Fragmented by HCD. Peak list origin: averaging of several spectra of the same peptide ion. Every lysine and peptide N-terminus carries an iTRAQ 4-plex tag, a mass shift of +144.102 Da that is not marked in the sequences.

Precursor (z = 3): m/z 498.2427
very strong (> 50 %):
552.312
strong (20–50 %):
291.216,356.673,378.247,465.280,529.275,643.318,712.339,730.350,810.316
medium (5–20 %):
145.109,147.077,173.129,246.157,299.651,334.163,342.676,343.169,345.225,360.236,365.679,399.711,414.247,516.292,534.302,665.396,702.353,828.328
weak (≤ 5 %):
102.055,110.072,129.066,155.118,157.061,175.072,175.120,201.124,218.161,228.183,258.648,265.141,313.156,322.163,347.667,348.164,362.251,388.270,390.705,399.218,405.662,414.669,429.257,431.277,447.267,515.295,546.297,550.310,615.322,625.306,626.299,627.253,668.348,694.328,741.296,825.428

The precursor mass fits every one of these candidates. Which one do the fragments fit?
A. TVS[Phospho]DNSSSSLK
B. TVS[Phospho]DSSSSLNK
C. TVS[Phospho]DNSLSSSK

C - TVS[Phospho]DNSLSSSK. Number of matched b and y ions: 7 for A, 4 for B and 10 for C.

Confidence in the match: 99%
Annotated peaks: [(552.312, "y4"), (378.247, "y2"), (465.280, "y3"), (291.216, "y1"), (529.275, "b4-H3PO4"), (810.316, "b6-H2O"), (643.318, "b5-H3PO4"), (730.350, "b6-H3PO4"), (145.109, "tag ion"), (173.129, "int SL-CO"), (345.225, "b2"), (534.302, "y4-H2O"), (246.157, "b1"), (414.247, "b3-H3PO4"), (147.077, "int SS-CO"), (665.396, "y5"), (828.328, "b6"), (360.236, "y2-H2O"), (157.061, "int SS-H2O"), (201.124, "int SL"), (175.072, "int SS"), (741.296, "b5"), (218.161, "a1"), (447.267, "y3-H2O"), (627.253, "b4")]